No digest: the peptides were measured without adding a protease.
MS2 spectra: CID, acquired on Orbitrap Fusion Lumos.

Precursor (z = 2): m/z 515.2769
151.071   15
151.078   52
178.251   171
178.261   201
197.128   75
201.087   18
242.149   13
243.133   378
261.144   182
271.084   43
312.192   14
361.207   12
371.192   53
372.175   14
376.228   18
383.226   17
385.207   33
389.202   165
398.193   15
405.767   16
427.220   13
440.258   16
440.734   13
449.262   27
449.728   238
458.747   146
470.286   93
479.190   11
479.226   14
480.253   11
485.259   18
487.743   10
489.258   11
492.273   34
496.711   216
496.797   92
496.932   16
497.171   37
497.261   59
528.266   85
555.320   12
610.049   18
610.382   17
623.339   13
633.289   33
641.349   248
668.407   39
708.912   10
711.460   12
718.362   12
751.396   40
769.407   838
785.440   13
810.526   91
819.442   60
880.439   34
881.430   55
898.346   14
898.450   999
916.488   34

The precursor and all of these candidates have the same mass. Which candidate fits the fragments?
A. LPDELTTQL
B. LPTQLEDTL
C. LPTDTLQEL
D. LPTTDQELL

Candidate C. b and y ions matched to peaks: 2 for A, 4 for B, 9 for C and 4 for D.

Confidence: 0.98
What each peak is: 242.149 internal LQ; 243.133 y2-H2O; 261.144 y2; 312.192 b3; 371.192 y3-H2O; 372.175 y3-NH3; 389.202 y3; 427.220 b4; 485.259 y4-NH3; 528.266 b5; 623.339 b6-H2O; 641.349 b6; 718.362 y6; 751.396 b7-H2O; 769.407 b7; 880.439 b8-H2O; 881.430 b8-NH3; 898.450 b8